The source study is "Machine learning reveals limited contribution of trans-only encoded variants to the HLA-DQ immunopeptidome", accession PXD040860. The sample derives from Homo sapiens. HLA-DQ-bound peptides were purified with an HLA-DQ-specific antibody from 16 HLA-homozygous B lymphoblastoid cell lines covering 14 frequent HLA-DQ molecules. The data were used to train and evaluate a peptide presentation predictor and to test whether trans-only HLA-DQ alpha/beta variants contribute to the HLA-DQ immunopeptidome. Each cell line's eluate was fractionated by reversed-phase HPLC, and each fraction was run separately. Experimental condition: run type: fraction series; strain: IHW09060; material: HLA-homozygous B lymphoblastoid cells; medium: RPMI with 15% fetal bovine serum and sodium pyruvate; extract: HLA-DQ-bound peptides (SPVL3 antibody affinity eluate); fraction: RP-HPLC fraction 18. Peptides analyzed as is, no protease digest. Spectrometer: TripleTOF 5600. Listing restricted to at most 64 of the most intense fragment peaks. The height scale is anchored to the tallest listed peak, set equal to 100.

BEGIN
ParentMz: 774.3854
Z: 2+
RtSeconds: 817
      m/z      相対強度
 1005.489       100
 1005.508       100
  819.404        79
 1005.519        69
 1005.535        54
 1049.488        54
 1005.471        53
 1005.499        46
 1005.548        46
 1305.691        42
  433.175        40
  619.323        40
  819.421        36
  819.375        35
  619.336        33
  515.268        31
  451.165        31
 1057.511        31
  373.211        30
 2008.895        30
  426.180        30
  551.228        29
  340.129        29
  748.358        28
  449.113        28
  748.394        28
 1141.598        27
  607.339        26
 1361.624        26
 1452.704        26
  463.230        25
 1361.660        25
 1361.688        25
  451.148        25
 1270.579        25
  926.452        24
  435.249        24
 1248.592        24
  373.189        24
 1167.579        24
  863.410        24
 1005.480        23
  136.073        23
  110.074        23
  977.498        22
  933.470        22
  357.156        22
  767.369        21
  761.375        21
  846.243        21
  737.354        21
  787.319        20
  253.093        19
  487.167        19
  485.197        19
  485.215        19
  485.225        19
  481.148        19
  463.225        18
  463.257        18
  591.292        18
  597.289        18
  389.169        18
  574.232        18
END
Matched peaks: 1005.499 [y10], 1305.691 [y13], 357.156 [b3], 1005.471 [b9], 1361.660 [b13], 340.129 [b3-NH3], 426.180 [b4-H2O], 737.354 [b7-H2O], 977.498 [a9], 110.074 [imm. H]
Possible peptides:
  NQNSVPDIHGVEAPA	high
Mods: none
Molecular formula: C65H102N20O24
Error: +12.1 ppm
Backbone bonds with an ion: 5 of 14
Measured neutral mass: 1546.756 Da